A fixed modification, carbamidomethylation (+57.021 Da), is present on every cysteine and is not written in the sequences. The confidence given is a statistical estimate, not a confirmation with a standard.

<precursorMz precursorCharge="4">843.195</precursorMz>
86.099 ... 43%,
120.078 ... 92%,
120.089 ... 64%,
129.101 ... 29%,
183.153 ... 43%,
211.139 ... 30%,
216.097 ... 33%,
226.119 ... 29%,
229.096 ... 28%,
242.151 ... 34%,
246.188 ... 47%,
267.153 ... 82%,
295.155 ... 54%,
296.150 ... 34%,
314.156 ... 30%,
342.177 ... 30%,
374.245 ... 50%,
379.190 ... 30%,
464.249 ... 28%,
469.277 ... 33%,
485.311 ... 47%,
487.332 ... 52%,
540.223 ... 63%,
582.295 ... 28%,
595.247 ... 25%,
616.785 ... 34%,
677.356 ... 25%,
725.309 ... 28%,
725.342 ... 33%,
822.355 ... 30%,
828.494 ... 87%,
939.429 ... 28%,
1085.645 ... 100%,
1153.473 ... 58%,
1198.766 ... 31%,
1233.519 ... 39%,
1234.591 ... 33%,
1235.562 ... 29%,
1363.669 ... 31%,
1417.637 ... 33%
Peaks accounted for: 86.099 Imm-L/I, 120.078 Imm-F, 246.188 y2, 267.153 a2, 374.245 y3, 487.332 y4, 822.355 b14(2+), 828.494 y7, 1085.645 y10, 1233.519 b10, 1417.637 b12
Candidate peptides:
1) FFVDGQWTHDPSEPIVTSQLGTVNNIIQVK (prob. 60%)
2) something else (prob. 40%)
Neutral mass: 3368.751 Da

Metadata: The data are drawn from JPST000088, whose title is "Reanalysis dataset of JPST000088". The biological source of the sample is Homo sapiens. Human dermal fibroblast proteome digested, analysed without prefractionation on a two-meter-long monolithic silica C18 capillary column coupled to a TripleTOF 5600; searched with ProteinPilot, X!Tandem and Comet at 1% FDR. Digestion: trypsin. Spectra from TripleTOF 5600.